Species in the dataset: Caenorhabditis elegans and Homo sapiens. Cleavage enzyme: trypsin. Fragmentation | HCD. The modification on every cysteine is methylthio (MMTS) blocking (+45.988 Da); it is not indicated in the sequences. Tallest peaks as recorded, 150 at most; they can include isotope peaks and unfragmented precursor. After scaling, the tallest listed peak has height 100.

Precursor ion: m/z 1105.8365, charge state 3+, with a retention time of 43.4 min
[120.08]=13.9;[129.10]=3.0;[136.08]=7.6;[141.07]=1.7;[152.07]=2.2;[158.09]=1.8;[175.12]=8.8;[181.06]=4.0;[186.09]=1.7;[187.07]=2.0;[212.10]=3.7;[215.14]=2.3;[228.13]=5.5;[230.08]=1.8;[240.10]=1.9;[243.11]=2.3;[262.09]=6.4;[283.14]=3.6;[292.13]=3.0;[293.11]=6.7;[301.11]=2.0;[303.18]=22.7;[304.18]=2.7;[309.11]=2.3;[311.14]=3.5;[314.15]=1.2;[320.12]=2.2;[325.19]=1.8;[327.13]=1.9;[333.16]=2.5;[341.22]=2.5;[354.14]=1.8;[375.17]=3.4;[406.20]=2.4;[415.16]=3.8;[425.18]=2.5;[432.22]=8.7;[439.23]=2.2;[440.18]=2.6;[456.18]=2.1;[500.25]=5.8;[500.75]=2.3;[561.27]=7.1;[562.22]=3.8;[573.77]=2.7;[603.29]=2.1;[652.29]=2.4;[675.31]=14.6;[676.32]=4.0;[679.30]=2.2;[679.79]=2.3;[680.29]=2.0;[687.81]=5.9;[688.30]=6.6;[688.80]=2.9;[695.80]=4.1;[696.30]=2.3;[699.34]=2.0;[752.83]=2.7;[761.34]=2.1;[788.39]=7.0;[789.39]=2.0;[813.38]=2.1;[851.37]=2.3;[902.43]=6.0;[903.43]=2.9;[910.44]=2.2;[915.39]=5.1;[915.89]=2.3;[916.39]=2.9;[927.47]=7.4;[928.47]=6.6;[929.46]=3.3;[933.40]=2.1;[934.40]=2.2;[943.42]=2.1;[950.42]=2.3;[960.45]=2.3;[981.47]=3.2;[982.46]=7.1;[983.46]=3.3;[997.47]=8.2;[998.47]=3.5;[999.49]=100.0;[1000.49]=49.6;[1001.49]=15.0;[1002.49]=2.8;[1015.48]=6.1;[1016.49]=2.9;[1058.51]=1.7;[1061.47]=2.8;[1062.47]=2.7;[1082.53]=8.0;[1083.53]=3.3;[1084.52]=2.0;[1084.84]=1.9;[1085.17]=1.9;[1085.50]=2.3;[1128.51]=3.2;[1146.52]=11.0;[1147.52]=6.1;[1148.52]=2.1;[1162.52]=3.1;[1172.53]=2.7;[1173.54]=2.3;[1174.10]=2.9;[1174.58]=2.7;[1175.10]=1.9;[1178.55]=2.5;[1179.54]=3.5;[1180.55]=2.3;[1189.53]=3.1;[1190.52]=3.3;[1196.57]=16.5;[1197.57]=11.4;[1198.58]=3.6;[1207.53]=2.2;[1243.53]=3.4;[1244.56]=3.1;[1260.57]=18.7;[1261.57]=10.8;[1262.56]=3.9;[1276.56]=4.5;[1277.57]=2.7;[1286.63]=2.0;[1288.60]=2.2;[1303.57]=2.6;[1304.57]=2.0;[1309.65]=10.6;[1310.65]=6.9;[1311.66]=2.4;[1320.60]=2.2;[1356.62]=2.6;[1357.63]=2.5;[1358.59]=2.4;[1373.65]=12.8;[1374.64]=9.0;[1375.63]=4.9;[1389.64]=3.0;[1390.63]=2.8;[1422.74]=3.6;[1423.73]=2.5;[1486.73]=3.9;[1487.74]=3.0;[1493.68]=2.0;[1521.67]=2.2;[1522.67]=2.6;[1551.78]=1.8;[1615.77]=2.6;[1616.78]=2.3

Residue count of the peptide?
It has 27 residues.

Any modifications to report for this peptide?
The answer is yes: dioxidation on M19.

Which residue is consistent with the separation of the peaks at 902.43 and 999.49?
The observed gap, 97.06, agrees with the residue mass of proline (P), 97.05.

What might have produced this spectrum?
ADNNFNKEQQNAFYEILNM[Dioxidation]PNLNEEQR [0.90]

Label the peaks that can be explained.
* 120.08 = imm(F)
* 136.08 = imm(Y)
* 158.09 = y1-NH3
* 175.12 = y1
* 186.09 = int NA
* 187.07 = b2
* 212.10 = int PN
* 228.13 = int LN
* 230.08 = int DN
* 243.11 = int QN
* 283.14 = int FY-CO
* 293.11 = int YE
* 301.11 = b3
* 303.18 = y2
* 304.18 = y2 13C
* 311.14 = int FY
* 314.15 = int QNA
* 325.19 = int PNL
* 333.16 = int NAF
* 341.22 = int ILN
* 406.20 = int YEI
* 415.16 = b4
* 432.22 = y3
* 439.23 = int PNLN
* 440.18 = int FYE
* 500.25 = y8++
* 500.75 = y8++ 13C
* 561.27 = y4
* 562.22 = b5
* 652.29 = b11++
* 675.31 = y5
* 679.30 = b12-NH3++
* 687.81 = b12++
* 688.30 = b12++ 13C
* 688.80 = b12++ 13C2
* 752.83 = b13-NH3++
* 761.34 = b13++
* 788.39 = y6
* 789.39 = y6 13C
* 902.43 = y7
* 903.43 = y7 13C
* 915.39 = b8-H2O
* 916.39 = b8-H2O 13C
* 933.40 = b8
* 981.47 = y8-H2O
* 982.46 = y8-NH3
* 983.46 = y8-NH3 13C
* 999.49 = y8
* 1000.49 = y8 13C
* 1001.49 = y8 13C2
* 1002.49 = y8 13C3
* 1061.47 = b9
* 1162.52 = y9
* 1189.53 = b10
* 1190.52 = b10 13C
* 1207.53 = b20++
* 1276.56 = y10
* 1277.57 = y10 13C
* 1303.57 = b11
* 1304.57 = b11 13C
* 1389.64 = y11
* 1493.68 = a13
* 1521.67 = b13
* 1522.67 = b13 13C